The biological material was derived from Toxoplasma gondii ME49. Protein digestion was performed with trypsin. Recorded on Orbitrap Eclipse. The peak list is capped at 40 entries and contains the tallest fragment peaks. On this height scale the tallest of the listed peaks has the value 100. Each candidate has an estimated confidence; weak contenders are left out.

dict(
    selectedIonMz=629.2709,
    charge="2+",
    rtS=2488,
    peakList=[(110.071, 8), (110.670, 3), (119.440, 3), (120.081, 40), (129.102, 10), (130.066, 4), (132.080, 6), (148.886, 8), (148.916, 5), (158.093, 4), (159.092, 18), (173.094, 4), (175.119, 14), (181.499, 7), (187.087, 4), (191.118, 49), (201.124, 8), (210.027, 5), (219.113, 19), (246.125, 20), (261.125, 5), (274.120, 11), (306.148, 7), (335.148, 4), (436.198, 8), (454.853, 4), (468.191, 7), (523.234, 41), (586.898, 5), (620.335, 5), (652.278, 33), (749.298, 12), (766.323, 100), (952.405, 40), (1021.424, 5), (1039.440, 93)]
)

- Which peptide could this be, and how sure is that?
  AFSWNESTC(cam)R
Assignment confidence: 0.99
Lower-ranked matches: none found

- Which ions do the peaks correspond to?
  766.323 y6
1039.440 y8
191.118 a2
523.234 y4
952.405 y7
120.081 immonium F
652.278 y5
246.125 internal-SW-CO
219.113 b2
159.092 immonium W
175.119 y1
749.298 y6-NH3
274.120 internal-SW
436.198 y3
468.191 y7-NH3^2+
306.148 b3
1021.424 y8-H2O
335.148 y2
158.093 y1-NH3

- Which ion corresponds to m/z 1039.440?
  m/z 1039.440, ion y8, the last 8 residues (SWNESTCR), charge 1+.